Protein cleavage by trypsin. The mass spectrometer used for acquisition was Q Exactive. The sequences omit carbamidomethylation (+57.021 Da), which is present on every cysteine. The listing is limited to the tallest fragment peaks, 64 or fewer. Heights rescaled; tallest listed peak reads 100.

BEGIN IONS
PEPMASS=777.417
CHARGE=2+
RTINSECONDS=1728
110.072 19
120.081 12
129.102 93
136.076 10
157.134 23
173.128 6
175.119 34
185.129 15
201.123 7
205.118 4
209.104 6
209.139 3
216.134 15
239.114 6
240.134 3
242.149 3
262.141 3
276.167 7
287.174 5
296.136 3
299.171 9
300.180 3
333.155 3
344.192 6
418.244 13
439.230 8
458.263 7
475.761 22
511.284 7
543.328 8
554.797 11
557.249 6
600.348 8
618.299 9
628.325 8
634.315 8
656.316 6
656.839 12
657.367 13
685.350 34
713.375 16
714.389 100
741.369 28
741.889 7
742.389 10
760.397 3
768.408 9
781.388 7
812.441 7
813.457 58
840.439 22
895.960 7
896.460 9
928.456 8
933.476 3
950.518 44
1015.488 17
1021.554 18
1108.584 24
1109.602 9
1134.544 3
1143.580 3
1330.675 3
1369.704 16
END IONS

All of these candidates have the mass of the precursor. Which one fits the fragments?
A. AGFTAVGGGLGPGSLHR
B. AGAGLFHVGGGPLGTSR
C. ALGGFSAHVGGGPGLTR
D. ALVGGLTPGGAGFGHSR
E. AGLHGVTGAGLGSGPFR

C. Matched b and y ions by option: 5 for A, 3 for B, 23 for C, 5 for D and 5 for E.

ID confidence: almost certain
Assigned peaks: {"imm H": 110.072, "imm F": 120.081, "a_2": 157.134, "y_1": 175.119, "b_2": 185.129, "int AH": 209.104, "b_3": 242.149, "y_2": 276.167, "int SAH": 296.136, "b_4": 299.171, "y_10^2": 475.761, "y_11^2": 511.284, "y_5": 543.328, "y_12^2": 554.797, "y_6": 600.348, "y_13^2": 628.325, "y_14^2": 656.839, "y_7": 657.367, "y_15^2": 685.350, "a_8": 713.375, "y_8": 714.389, "b_8": 741.369, "y_16^2": 741.889, "y_16^2 iso1": 742.389, "p-H2O^2": 768.408, "a_9": 812.441, "y_9": 813.457, "b_9": 840.439, "y_10": 950.518, "y_11": 1021.554, "y_12": 1108.584, "y_15": 1369.704}